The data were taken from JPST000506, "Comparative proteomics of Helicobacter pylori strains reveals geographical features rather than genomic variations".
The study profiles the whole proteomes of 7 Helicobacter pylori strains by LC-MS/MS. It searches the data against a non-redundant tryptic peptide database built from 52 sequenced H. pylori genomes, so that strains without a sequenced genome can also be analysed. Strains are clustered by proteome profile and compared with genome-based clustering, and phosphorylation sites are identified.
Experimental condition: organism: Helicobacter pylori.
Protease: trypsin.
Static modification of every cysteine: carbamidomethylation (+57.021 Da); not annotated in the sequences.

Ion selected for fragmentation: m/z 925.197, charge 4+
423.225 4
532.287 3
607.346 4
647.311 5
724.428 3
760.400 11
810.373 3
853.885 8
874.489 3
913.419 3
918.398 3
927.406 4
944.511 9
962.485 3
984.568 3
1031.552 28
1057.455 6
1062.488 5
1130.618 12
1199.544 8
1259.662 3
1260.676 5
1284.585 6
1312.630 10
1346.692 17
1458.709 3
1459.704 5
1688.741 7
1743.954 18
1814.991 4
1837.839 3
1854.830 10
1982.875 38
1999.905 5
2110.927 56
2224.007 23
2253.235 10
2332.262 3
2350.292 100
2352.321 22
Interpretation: VREFTQDDAHIFCSFEQIQSEVSAILDFTHK
Probability: 99%
Modifications: only the fixed ones
Elemental formula: C164H245N43O53S
Matched intensity: 56%
Cleavages seen: 18 of 30
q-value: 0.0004
Protein: Threonine--tRNA ligase (thrS, P56071)
Species: Helicobacter pylori
Precursor neutral mass: 3696.759 Da
Fragment matches:
423.225 4 unassigned
532.287 3 b4
607.346 4 unassigned
647.311 5 y5
724.428 3 unassigned
760.400 11 y6
810.373 3 b13 2+
853.885 8 b14 2+
874.489 3 unassigned
913.419 3 unassigned
918.398 3 unassigned
927.406 4 b15 2+
944.511 9 y8
962.485 3 unassigned
984.568 3 unassigned
1031.552 28 y9
1057.455 6 unassigned
1062.488 5 b9
1130.618 12 y10
1199.544 8 b10
1259.662 3 y11
1260.676 5 y11 iso1
1284.585 6 b21 2+
1312.630 10 b11
1346.692 17 y12
1458.709 3 unassigned
1459.704 5 b12
1688.741 7 b14-H2O
1743.954 18 unassigned
1814.991 4 unassigned
1837.839 3 unassigned
1854.830 10 unassigned
1982.875 38 b16
1999.905 5 unassigned
2110.927 56 b17
2224.007 23 b18
2253.235 10 unassigned
2332.262 3 unassigned
2350.292 100 unassigned
2352.321 22 unassigned